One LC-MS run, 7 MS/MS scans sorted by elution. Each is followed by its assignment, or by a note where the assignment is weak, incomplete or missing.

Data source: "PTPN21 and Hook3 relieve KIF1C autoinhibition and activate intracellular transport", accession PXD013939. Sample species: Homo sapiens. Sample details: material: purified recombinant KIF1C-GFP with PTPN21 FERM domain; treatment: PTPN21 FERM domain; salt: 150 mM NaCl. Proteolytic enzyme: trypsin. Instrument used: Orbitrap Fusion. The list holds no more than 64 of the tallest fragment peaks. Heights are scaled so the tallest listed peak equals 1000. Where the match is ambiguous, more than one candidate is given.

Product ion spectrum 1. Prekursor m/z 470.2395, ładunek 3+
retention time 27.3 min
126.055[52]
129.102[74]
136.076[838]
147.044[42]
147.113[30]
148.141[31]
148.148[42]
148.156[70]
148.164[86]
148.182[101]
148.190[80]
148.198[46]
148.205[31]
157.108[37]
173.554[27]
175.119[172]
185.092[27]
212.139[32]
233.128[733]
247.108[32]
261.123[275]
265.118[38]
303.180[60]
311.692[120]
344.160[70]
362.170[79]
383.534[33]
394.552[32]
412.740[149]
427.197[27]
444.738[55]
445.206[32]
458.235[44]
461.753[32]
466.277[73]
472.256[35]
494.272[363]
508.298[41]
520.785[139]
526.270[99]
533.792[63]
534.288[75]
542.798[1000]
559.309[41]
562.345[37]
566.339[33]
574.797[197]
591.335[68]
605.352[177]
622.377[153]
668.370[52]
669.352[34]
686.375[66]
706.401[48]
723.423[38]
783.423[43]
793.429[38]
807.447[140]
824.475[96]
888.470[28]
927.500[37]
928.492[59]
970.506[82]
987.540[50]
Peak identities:
y1	175.119
y5	686.375
y7	888.470
y7++	444.738
y8++	526.270
y9++	574.797
y9+++	383.534
b2	261.123
y1-H2O	157.108
y5-CH4SO	622.377
y5-NH3	669.352
y6-CH4SO	723.423
y7-CH4SO	824.475
y7-CH4SO++	412.740
y8-CH4SO	987.540
y8-CH4SO++	494.272
y9-CH4SO++	542.798
a2	233.128
internal PYT-H2O	344.160
internal PYT	362.170
internal TPPR[Methyl]	466.277
immonium Y	136.076
Candidates:
1. YPPYTTPPR[Methyl]M[Oxidation]R (confidence 0.80)
Precursor neutral mass: 1407.697 Da

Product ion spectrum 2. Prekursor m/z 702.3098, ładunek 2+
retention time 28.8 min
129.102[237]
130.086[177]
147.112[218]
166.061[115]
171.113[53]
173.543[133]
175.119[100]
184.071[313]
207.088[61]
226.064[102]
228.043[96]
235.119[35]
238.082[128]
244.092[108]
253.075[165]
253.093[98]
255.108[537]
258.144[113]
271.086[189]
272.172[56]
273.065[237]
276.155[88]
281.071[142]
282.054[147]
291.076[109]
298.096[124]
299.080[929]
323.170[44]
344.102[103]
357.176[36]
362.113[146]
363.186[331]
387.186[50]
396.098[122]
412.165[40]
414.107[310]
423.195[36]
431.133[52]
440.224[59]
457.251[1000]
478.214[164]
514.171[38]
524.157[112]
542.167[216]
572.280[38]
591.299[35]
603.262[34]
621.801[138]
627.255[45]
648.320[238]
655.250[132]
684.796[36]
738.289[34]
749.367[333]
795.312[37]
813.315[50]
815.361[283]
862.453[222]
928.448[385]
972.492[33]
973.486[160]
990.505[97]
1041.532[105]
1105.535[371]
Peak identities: nothing assigned
Candidates: no confident match
Precursor neutral mass: 1402.605 Da

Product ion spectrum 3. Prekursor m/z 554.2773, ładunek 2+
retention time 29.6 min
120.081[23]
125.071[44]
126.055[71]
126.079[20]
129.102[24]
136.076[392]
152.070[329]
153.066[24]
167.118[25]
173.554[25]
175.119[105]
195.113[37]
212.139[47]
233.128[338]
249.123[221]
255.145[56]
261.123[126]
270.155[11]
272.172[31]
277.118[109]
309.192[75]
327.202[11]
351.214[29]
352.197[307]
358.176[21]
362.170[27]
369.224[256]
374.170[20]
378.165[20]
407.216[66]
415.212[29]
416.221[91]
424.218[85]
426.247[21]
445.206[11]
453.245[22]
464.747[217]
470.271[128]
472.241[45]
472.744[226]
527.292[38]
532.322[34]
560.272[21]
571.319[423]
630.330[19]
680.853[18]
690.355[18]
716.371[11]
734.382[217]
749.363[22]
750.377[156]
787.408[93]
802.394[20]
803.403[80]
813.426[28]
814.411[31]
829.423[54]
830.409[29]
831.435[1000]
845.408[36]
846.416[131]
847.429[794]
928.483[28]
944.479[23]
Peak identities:
y1	175.119
y2	272.172
y3	369.224
y4	470.271
y5	571.319
y6	734.382
y7	831.435
y7++	416.221
y8	944.479
y8++	472.744
b2	277.118
b3	374.170
y2-NH3	255.145
y3-H2O	351.214
y3-NH3	352.197
y4-NH3	453.245
y6-H2O	716.371
y7-H2O	813.426
y7-NH3	814.411
y7-H2O++	407.216
a2	249.123
internal PP-CO	167.118
internal PP	195.113
internal PY-CO	233.128
internal PY	261.123
internal PYT	362.170
internal PYTTP	560.272
immonium Y	136.076
Candidates:
1. YP[Oxidation]PYTTPPR (confidence 0.45)
2. YPP[Oxidation]YTTPPR (confidence 0.25)
The fragments leave the site open.
Precursor neutral mass: 1106.540 Da

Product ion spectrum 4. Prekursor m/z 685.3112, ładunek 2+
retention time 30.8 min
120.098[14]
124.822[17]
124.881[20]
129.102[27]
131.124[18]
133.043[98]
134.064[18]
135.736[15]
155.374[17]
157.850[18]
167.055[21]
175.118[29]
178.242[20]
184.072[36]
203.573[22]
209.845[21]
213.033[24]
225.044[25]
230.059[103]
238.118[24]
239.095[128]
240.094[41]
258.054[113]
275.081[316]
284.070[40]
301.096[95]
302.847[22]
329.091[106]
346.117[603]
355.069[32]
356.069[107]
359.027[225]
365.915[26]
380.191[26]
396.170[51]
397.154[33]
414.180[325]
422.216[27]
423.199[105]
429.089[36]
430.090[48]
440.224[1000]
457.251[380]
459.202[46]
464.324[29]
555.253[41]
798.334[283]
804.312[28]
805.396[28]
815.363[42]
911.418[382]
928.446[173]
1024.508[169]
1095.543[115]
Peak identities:
y1	175.118
y4	440.224
y5	555.253
y7	798.334
y8	911.418
y9	1024.508
y10	1095.543
b2	275.081
b3	346.117
b4	459.202
b7	815.363
y4-H2O	422.216
y4-NH3	423.199
b2-NH3	258.054
b3-NH3	329.091
a1	133.043
Candidates:
1. C[Carbamidomethyl]NAIINEDPN[Ammonia-loss]AR (confidence 0.70)
Precursor neutral mass: 1368.608 Da

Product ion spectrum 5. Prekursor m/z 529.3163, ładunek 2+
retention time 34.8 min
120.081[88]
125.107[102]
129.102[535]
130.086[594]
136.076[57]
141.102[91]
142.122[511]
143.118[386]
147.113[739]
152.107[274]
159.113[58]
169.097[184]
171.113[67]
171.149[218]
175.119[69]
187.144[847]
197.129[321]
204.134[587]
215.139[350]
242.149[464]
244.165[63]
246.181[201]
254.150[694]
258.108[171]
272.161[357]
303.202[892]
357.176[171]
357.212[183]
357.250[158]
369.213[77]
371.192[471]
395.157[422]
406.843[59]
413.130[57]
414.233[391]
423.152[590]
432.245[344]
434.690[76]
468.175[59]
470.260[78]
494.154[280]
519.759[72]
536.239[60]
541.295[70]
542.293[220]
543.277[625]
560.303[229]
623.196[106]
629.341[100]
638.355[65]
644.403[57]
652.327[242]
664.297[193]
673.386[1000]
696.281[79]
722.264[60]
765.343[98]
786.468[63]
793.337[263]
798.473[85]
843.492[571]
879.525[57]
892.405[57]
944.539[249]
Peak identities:
y1	147.113
y2	246.181
y3	432.245
y4	560.303
y5	673.386
y6	786.468
y7	843.492
y8	944.539
b2	215.139
b3	272.161
y1-H2O	129.102
y1-NH3	130.086
y3-H2O	414.233
y4-H2O	542.293
y4-NH3	543.277
b2-H2O	197.129
b3-H2O	254.150
a2	187.144
a3	244.165
internal GI-CO	143.118
internal GI	171.113
internal LQ	242.149
internal ILQE[Carbamidomethyl]	541.295
Candidates:
1. LTGILQE[Carbamidomethyl]VK (confidence 0.75)
Precursor neutral mass: 1056.618 Da

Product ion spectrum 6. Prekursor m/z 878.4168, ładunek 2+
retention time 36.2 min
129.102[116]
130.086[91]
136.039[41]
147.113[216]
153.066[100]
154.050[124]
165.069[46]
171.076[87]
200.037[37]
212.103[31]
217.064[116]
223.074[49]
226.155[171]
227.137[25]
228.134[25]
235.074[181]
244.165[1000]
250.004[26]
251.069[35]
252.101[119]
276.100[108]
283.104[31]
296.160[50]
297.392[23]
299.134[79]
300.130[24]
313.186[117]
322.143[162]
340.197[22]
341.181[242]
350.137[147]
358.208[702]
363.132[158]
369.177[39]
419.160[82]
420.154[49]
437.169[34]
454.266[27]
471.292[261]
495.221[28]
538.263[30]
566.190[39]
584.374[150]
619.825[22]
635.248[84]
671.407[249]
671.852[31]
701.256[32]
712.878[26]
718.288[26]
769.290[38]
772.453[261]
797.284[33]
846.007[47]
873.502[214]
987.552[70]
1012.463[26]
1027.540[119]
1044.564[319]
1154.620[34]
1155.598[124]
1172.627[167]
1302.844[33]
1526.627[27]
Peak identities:
y1	147.113
y2	244.165
y3	358.208
y4	471.292
y5	584.374
y6	671.407
y7	772.453
y8	873.502
y9	987.552
y10	1044.564
y11	1172.627
b2	251.069
b3	350.137
b4	437.169
b7	769.290
y1-H2O	129.102
y1-NH3	130.086
y2-H2O	226.155
y2-NH3	227.137
y3-H2O	340.197
y3-NH3	341.181
y4-NH3	454.266
y10-NH3	1027.540
y11-H2O	1154.620
y11-NH3	1155.598
b4-H2O	419.160
b5-H2O	566.190
a2	223.074
a3	322.143
internal NP	212.103
internal SM[Oxidation]-H2O	217.064
internal IN	228.134
internal SM[Oxidation]	235.074
internal M[Oxidation]Q	276.100
internal QGN	300.130
internal SM[Oxidation]Q	363.132
internal SM[Oxidation]QG	420.154
Candidates:
1. C[Trioxidation]VVSM[Oxidation]QGNTTSIINPK (confidence 0.85)
Formula: C70H122N20O28S2
Source protein: Kinesin-like protein KIF1C (KIF1C, O43896)
Protein positions: 26-41
Precursor neutral mass: 1754.819 Da
Residues whose order the peaks leave open: C1-V2

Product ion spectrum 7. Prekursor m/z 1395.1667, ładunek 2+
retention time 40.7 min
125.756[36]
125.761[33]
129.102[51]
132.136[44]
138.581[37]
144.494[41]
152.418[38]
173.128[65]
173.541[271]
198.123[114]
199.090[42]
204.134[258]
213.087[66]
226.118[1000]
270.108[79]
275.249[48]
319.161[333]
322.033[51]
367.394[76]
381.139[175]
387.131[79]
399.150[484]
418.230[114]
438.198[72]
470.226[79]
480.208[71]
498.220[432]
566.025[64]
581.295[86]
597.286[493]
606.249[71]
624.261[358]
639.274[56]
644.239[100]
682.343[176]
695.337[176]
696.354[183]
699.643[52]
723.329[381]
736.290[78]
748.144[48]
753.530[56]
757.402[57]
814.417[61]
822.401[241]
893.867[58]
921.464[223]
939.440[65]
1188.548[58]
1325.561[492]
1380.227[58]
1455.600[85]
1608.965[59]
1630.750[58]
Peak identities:
y2	204.134
y3	319.161
y4	418.230
y5	581.295
y6	682.343
y9	939.440
y12	1325.561
b7	695.337
y1-H2O	129.102
a2	173.128
internal PDG	270.108
internal EPC[Carbamidomethyl]	387.131
internal PDGE	399.150
internal PQPD	438.198
internal PDGEV	498.220
internal PDGEVV	597.286
internal PQPDGE	624.261
internal PC[Carbamidomethyl]EGAE	644.239
Candidates:
1. SIPQPDGEVVVTLEPC[Carbamidomethyl]EGAETYVN[Deamidated]GK (confidence 0.90)
Formula: C120H189N29O45S
Source protein: Kinesin-like protein KIF1C (KIF1C, O43896)
Protein positions: 548-573
Precursor neutral mass: 2788.319 Da
Residues whose order the peaks leave open: S1-G7, E8-E14, P15-E17, G18-E20, G25-K26